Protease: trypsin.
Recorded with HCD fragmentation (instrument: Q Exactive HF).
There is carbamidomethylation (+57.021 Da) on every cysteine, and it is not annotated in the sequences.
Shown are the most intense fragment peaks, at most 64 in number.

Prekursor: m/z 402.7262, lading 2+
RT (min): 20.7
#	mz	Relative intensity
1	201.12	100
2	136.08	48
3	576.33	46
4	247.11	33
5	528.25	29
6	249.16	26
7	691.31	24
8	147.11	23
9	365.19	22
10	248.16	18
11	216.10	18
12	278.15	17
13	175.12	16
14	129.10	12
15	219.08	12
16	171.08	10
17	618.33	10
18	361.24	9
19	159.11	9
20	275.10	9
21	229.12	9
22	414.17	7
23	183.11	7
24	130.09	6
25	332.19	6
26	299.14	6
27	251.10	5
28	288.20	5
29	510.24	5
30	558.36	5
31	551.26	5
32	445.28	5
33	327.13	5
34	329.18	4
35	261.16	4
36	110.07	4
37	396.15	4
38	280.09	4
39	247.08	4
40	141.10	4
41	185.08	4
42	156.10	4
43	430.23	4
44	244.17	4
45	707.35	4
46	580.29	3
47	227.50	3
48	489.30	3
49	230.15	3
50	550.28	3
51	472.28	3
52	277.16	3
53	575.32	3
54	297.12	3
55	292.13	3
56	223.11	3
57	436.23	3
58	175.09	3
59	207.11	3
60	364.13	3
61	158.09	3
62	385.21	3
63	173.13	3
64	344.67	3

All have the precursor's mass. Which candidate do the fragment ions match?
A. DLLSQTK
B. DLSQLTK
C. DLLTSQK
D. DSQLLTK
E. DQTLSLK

Select B (DLSQLTK).

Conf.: 98%
Annotation:
| m/z | ion |
|---|---|
| 129.10 | y1-H2O |
| 130.09 | y1-NH3 |
| 147.11 | y1 |
| 201.12 | a2 |
| 229.12 | b2 |
| 230.15 | y2-H2O |
| 248.16 | y2 |
| 329.18 | int LSQ |
| 361.24 | y3 |
| 430.23 | int SQLT |
| 472.28 | y4-NH3 |
| 489.30 | y4 |
| 576.33 | y5 |